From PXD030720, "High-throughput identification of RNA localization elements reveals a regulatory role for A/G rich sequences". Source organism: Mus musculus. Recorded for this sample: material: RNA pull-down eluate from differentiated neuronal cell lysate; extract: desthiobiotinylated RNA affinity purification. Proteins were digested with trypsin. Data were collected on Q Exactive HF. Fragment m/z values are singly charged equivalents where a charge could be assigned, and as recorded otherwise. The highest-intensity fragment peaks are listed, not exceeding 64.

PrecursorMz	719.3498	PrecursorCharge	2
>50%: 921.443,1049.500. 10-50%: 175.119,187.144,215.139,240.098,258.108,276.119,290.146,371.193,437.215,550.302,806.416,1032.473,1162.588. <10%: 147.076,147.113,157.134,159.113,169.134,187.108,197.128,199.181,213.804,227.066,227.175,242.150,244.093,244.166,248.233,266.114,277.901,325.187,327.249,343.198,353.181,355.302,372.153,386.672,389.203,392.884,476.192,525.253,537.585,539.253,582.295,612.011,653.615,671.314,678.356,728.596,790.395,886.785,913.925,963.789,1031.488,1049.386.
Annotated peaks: y1 175.12, y2 290.15, y3 437.22, y4 550.30, y5 678.36, y6 806.42, y7 921.44, y8 1049.50, y8(2+) 525.25, y9 1162.59, b3 276.12, b4 389.20, y8-18 1031.49, y8-17 1032.47, b3-18 258.11, b4-18 371.19, a2 147.08, internal-TI-28 187.14, internal-TI-18 197.13, internal-TI 215.14, internal-IQ 242.15, internal-QD 244.09, internal-TIQ-18 325.19, internal-TIQ 343.20, internal-QDQ 372.15
ID: SSTIQDQQLFDR [secure]
Chemical formula: C60H96N18O23
Precursor mass error: -3.1 ppm
Intensity explained: 85%
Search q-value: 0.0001
Source protein: Actin-binding protein WASF1 (Wasf1, Q8R5H6)
Observed mass: 1436.685 Da
Residues whose order the peaks leave open: S1-T3